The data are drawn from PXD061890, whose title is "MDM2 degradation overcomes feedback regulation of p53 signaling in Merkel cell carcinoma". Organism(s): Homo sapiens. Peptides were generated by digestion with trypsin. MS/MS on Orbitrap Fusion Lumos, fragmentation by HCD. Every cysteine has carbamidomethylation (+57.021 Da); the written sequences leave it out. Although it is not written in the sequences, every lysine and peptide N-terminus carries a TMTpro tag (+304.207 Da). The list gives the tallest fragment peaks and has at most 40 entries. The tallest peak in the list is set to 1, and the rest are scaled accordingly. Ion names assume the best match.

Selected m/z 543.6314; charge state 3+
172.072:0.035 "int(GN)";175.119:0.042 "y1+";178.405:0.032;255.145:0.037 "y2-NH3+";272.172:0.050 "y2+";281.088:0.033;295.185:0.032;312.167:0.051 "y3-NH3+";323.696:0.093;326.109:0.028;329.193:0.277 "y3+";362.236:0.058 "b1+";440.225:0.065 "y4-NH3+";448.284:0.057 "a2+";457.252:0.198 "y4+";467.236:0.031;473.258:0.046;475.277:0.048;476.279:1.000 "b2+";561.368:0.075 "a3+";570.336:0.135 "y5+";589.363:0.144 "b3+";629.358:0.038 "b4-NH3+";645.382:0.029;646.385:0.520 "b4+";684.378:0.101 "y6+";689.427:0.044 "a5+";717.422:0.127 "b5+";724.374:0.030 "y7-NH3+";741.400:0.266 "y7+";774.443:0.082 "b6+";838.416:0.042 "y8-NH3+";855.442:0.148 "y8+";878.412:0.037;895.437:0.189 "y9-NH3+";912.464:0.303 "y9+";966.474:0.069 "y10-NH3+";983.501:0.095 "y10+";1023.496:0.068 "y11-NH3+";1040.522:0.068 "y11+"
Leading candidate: GNLGAGNGNLQGPR
Estimated probability: 99%
Alternatives: none
Elemental formula: C61[13C]7H114N22[15N]2O22
Calculated mass: 1627.8715 Da
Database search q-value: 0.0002
Neutral mass: 1627.872 Da
Residues whose order the peaks leave open: none